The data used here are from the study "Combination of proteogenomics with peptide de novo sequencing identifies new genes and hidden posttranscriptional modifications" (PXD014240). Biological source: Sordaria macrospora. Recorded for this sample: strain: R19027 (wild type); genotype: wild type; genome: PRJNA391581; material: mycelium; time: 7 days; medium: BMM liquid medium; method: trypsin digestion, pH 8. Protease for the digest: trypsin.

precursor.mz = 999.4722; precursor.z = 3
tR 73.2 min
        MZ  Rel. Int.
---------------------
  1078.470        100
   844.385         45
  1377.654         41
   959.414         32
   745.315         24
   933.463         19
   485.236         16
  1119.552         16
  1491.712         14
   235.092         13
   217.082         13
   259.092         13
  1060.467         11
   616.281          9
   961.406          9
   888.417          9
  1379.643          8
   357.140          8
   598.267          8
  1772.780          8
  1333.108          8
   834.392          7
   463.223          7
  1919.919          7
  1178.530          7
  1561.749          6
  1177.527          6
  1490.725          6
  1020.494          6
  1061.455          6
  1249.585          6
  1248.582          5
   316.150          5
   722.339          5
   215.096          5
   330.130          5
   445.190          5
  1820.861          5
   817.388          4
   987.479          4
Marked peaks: 235.092 [y(2) +DT], 722.339 [y(6)], 1078.470 [y(10)], 1177.527 [y(11) +V], 834.392 [b(7)], 933.463 [b(8) +V], 1020.494 [b(9) +S], 1119.552 [b(10) +V], 1248.582 [b(11) +E], 1377.654 [b(12) +E], 1490.725 [b(13) +L], 1561.749 [b(14) +A], 217.082 [y(2)-H2O], 316.150 [y(3)-H2O], 445.190 [y(4)-H2O], 1060.467 [y(10)-H2O], 1061.455 [y(10)-NH3], 745.315 [y(14)-NH3++], 817.388 [b(7)-NH3], 616.281 [b(11)-NH3++], 259.092 [int. EE], 330.130 [int. AEE], 357.140 [int. PSGD], 485.236 [int. PSGDK], 1178.530 [y(11) isotope], 1249.585 [b(11) isotope]
Proposed peptide: KEEIGNYVSVEELAEEVPSGDKMEVDT
Est. probability: 0.90
Runners-up: -
Formula: C127H202N30O51S; Cleavages seen: 12 of 26; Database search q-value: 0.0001; Source protein: proteasome endopeptidase complex (SMACR_04903, A0A8S8ZRG3); Protein's organism: Sordaria macrospora; Neutral mass: 2995.395 Da